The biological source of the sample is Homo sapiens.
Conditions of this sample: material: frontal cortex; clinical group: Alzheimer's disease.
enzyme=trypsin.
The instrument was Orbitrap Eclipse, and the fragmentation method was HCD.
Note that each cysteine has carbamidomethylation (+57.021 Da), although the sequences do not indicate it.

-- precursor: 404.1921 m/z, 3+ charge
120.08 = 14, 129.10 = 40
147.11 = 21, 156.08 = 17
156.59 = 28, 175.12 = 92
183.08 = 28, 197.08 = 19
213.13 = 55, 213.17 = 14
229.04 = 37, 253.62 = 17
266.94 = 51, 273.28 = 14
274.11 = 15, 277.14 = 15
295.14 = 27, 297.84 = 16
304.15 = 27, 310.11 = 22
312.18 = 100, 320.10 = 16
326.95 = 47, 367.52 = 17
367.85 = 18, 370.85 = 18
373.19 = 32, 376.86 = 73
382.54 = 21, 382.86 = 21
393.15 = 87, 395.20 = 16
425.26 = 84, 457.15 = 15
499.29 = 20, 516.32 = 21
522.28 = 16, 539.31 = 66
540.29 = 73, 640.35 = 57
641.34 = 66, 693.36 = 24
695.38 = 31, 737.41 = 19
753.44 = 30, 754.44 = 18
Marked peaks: y1 175.12, y2 312.18, y2(2+) 156.59, y3 425.26, y3(2+) 213.13, y4 540.29, y5 641.34, b4 457.15, y4-H2O 522.28, b4-CH4SO 393.15, internal-GDH 310.11
ID: M(+15.99)GDHLTN(+0.98)LHR
Conf.: probable
Mods: oxidation on M1 and deamidation on N7
Chemical formula: C49H79N17O17S
Theoretical neutral mass: 1209.5561 Da
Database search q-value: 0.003
Organism: Homo sapiens
Precursor neutral mass: 1209.554 Da